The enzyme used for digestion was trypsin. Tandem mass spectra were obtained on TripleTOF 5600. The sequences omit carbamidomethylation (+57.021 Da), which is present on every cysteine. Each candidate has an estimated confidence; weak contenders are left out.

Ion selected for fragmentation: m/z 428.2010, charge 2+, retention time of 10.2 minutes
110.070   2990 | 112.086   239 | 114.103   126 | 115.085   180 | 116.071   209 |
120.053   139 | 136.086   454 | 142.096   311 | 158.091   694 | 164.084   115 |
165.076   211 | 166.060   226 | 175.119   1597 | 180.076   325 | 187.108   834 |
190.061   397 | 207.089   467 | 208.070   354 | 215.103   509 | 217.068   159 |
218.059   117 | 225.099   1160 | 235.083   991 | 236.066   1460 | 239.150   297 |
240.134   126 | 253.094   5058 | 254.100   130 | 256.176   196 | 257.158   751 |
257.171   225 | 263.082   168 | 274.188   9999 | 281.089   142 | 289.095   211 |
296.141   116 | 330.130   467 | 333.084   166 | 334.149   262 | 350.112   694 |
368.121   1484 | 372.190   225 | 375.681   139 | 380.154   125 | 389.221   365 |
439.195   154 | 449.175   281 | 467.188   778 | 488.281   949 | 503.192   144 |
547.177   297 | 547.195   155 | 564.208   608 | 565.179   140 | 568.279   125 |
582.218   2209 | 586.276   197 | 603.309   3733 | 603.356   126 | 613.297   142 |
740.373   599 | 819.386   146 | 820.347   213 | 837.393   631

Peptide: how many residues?
Residues: 7.

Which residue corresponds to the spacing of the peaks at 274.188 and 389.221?
Difference 115.033, in line with aspartate (D) (residue mass 115.027).

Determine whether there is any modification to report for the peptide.
None.

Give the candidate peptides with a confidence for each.
DHDVDVR
Est. probability: 99%
Other candidates: none

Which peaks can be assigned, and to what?
274.188: y2+, 253.094: b2+, 603.309: y5+, 110.070: immonium H, 582.218: b5+, 175.119: y1+, 368.121: b3+, 225.099: a2+, 235.083: b2-H2O+, 488.281: y4+, 187.108: int DV-CO, 467.188: b4+, 257.158: y2-NH3+, 158.091: y1-NH3+, 350.112: b3-H2O+, 564.208: b5-H2O+, 740.373: y6+, 215.103: int DV, 330.130: int DVD, 389.221: y3+, 449.175: b4-H2O+, 112.086: immonium R-NH3, 372.190: y3-NH3+, 586.276: y5-NH3+, 256.176: y2-H2O+, 439.195: a4+

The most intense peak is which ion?
At m/z 274.188 the ion is y2+, which denotes the last 2 residues (VR), charge 1+.